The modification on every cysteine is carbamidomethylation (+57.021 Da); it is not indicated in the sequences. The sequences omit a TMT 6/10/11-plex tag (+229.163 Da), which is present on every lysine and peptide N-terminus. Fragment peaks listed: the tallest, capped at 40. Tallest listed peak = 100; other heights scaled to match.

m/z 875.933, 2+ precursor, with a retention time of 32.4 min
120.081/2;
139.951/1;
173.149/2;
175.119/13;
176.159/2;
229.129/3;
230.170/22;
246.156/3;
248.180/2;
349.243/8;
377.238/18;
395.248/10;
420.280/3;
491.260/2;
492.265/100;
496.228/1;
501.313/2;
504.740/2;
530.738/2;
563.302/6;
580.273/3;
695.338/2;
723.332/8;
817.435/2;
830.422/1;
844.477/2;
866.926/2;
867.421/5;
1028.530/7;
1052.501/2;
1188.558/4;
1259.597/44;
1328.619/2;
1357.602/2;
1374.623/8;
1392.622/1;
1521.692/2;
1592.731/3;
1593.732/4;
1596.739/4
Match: FDACPNGCVAAIAR
Est. probability: 99%
Calculated monoisotopic mass: 1749.8494 Da | Explained intensity: 85% | Bond coverage: 9 of 13 | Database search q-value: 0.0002 | Protein's organism: Oceanidesulfovibrio marinus | Order not shown by the fragments: P5-N6, G7-V9
Assigned peaks:
120.081,Imm-F
175.119,y1
229.129,y2-NH3
230.170,tag ion
246.156,y2
349.243,a1
377.238,b1
492.265,b2
501.313,y5
563.302,b3
695.338,a4
723.332,b4
817.435,y8
866.926,parent-H2O++
867.421,parent-NH3++
1028.530,y10
1188.558,y11
1259.597,y12
1357.602,y13-NH3
1374.623,y13
1392.622,b11

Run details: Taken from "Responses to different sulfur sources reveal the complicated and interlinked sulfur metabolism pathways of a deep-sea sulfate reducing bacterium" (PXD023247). The sample under study is from Oceanidesulfovibrio marinus. Experimental condition: run type: fraction series; strain: CS1; material: cells. Cleavage enzyme: trypsin. Fragment spectra were generated by HCD and measured on Q Exactive Plus.